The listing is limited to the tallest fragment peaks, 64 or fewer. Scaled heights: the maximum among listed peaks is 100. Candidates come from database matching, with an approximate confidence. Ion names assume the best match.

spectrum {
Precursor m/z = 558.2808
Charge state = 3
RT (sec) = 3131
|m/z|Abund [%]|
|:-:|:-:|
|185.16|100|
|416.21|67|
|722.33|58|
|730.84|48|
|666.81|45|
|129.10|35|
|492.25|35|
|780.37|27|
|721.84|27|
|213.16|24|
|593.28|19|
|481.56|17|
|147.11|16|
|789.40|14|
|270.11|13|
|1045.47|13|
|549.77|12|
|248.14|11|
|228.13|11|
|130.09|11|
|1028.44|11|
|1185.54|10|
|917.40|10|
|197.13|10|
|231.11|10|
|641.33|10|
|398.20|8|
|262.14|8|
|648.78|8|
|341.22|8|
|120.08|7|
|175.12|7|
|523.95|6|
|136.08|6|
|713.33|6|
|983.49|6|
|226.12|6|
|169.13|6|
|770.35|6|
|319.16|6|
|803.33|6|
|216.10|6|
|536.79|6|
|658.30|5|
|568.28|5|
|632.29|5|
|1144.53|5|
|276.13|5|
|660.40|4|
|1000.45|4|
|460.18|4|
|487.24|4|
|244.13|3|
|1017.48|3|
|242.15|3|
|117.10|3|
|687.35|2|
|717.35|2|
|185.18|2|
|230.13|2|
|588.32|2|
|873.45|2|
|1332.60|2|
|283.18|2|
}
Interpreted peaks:
ion	m/z
imm(F)	120.08
y1-H2O	129.10
y1-NH3	130.09
y1	147.11
a2	185.16
b2	213.16
PQ internal	226.12
VQ internal	228.13
y2-H2O	244.13
QF-CO internal	248.14
y2	262.14
PGD internal	270.11
QF internal	276.13
y3	319.16
b3	341.22
y4-H2O	398.20
y4	416.21
y9(2+)	492.25
y11(2+)	593.28
y6	641.33
y12-NH3(2+)	658.30
y12(2+)	666.81
y13-H2O(2+)	721.84
y13-NH3(2+)	722.33
y13(2+)	730.84
y14(2+)	780.37
y9	983.49
y11	1185.54
y12	1332.60
Top hit: IVQFSDGREPQPGDK [secure]
Mods: none; Chemical formula: C72H113N21O25; Precursor error: -0.6 ppm; Matched intensity: 75%; Bonds covered: 10 of 14; Source protein: ethanolamine-phosphate cytidylyltransferase (NEMVEDRAFT_v1g175500, A7SY83); Residues: 191-205; Taxon: Nematostella vectensis; Observed mass: 1671.821 Da; Stretches of unproven order: S5-D6, G7-E9, P10-Q11

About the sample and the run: Species: Nematostella vectensis. The proteins were cleaved with trypsin. MS instrument: Q Exactive | fragmentation: HCD.